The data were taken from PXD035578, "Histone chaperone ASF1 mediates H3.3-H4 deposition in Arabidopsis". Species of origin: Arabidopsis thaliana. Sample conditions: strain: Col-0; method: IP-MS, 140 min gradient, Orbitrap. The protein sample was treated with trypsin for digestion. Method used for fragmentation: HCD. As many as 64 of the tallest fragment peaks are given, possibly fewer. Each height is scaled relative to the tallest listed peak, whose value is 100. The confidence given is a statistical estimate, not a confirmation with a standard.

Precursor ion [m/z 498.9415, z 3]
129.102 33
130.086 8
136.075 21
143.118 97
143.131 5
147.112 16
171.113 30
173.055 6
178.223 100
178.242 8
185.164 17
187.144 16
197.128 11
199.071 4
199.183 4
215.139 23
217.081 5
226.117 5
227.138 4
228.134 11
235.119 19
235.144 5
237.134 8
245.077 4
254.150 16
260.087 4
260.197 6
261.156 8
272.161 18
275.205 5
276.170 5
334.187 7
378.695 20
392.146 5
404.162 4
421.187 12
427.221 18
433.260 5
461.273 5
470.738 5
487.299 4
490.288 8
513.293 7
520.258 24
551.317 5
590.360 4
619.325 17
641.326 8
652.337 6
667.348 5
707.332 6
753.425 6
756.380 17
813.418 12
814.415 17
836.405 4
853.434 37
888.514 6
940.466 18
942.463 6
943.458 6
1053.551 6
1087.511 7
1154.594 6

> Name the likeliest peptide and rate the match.
AVGLTLSPHVVC(cam)NK (near certain, 99%)

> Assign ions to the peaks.
y1-H2O 129.102 | y1-NH3 130.086 | a2 143.118 | y1 147.112 | b2 171.113 | internal LT-CO 187.144 | internal LT-H2O 197.128 | internal LT 215.139 | b3 228.134 | internal PH 235.119 | internal HV 237.134 | internal GLT-H2O 254.150 | y2 261.156 | internal GLT 272.161 | internal PHV 334.187 | y6 2+ 378.695 | y3-NH3 404.162 | y3 421.187 | y7 2+ 427.221 | internal PHVV 433.260 | y8 2+ 470.738 | y4 520.258 | y5 619.325 | internal PHVVC(cam)N 707.332 | y6 756.380 | y7-NH3 836.405 | y7 853.434 | y8 940.466 | y9 1053.551 | y10 1154.594